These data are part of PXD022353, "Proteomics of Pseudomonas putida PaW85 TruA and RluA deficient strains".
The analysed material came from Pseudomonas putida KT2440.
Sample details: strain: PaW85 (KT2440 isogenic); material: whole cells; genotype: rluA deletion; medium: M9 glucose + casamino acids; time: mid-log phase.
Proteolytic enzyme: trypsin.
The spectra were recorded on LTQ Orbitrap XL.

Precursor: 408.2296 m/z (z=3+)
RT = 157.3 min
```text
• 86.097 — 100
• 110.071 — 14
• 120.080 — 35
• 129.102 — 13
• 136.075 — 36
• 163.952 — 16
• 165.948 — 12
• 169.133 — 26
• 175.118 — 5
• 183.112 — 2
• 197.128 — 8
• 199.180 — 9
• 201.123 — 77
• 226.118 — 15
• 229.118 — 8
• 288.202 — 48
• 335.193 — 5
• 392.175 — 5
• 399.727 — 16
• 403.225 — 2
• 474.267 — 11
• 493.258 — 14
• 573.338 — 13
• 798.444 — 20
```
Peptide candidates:
- DLPVPQVADLR (confidence 99%)
PTMs: none
Calculated mass: 1221.6717 Da
Intensity explained: 68%
Bonds covered: 7 of 10
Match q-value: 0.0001
From protein: Proline--tRNA ligase (proS, Q88NK2)
Precursor neutral mass: 1221.667 Da
Ion assignments:
* 175.118 = y1
* 288.202 = y2
* 403.225 = y3
* 474.267 = y4
* 573.338 = y5
* 798.444 = y7
* 399.727 = y7(2+)
* 229.118 = b2
* 201.123 = a2
* 169.133 = PV-CO internal
* 197.128 = PV internal
* 226.118 = PQ internal
* 86.097 = immonium L/I